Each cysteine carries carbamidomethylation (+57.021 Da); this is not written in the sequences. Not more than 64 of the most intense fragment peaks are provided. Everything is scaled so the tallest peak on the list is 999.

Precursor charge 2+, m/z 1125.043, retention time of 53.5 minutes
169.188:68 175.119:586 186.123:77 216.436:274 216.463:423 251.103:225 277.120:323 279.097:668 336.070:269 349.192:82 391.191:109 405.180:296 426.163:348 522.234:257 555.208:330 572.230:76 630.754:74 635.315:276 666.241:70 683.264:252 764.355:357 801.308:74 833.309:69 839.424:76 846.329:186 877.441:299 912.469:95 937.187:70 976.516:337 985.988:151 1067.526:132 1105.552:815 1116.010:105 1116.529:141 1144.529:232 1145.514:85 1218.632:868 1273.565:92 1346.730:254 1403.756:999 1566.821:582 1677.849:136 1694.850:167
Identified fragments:
175.119 y1 +R
391.191 y3 +TD
522.234 y4 +M
635.315 y5 +I
764.355 y6 +E
877.441 y7 +I
976.516 y8 +V
1105.552 y9 +E
1218.632 y10 +I
1346.730 y11 +K
1403.756 y12 +G
1566.821 y13 +Y
1694.850 y14 +Q
912.469 y15^2 +E
985.988 y16^2 +F
1067.526 y17^2 +Y
279.097 b2 +DY
426.163 b3 +F
555.208 b4 +E
683.264 b5 +Q
846.329 b6 +Y
1144.529 b9 +GKI
1273.565 b10 +E
1677.849 y14-NH3
839.424 y14-NH3^2
666.241 b5-NH3
251.103 a2
1116.529 precursor-NH3^2
186.123 internal-GK
277.120 internal-FE
ID: DYFEQYGKIEVIEIMTDR, probability 99%
PTMs: none; Chemical formula: C101H153N23O33S; Calculated monoisotopic mass: 2248.0722 Da; Share of listed intensity explained: 83%; Bonds covered: 16 of 17; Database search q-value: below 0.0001; Measured neutral mass: 2248.071 Da

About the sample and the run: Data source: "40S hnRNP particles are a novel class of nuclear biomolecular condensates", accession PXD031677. The sample under study is from Homo sapiens. Digest: trypsin.